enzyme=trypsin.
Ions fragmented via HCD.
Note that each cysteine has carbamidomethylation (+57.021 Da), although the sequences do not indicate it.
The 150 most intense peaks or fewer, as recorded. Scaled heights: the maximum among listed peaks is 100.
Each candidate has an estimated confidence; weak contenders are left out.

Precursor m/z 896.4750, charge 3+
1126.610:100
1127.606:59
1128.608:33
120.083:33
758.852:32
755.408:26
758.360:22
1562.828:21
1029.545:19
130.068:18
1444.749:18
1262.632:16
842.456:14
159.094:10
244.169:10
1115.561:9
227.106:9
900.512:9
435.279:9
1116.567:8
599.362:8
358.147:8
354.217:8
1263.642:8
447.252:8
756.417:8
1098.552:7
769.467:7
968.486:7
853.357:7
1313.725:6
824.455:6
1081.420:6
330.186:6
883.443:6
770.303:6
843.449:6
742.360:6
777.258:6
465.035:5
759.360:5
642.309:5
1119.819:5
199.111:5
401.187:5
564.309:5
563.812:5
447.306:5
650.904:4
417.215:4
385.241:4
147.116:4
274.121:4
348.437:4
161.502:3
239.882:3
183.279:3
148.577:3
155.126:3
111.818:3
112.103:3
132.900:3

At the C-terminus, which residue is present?
Lysine, i.e. K.

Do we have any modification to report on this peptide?
No.

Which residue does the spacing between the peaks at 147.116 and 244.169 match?
Measured gap 97.053 versus residue mass 97.053: a match to proline (P).

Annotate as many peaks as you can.
mz,ion
1126.61,y10
1127.61,y10 isotope
1128.61,y10 2nd isotope
120.08,imm. F
755.41,b6
1029.55,y9
1444.75,b12-H2O
1262.63,b10
842.46,b7
159.09,imm. W
244.17,y2
1115.56,b9
227.11,internal PE
900.51,y8
1116.57,b9 isotope
599.36,y5
358.15,internal PEM
354.22,y3-H2O
1263.64,b10 isotope
756.42,b6 isotope
1098.55,b9-NH3
769.47,y7
199.11,internal PE-CO
401.19,b3
564.31,y10++ isotope
563.81,y10++
385.24,y7++
147.12,y1
274.12,internal SW

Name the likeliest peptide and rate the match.
REDLQISWSFISVPEMAVNIQPK
ID confidence: secure, 99%

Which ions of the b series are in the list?
b3, b6, b7, b9 and b10.

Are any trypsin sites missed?
1; cleavage was missed after R1.

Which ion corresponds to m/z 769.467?
Assignment for m/z 769.467: y7, i.e. the last 7 residues (AVNIQPK), charge 1+.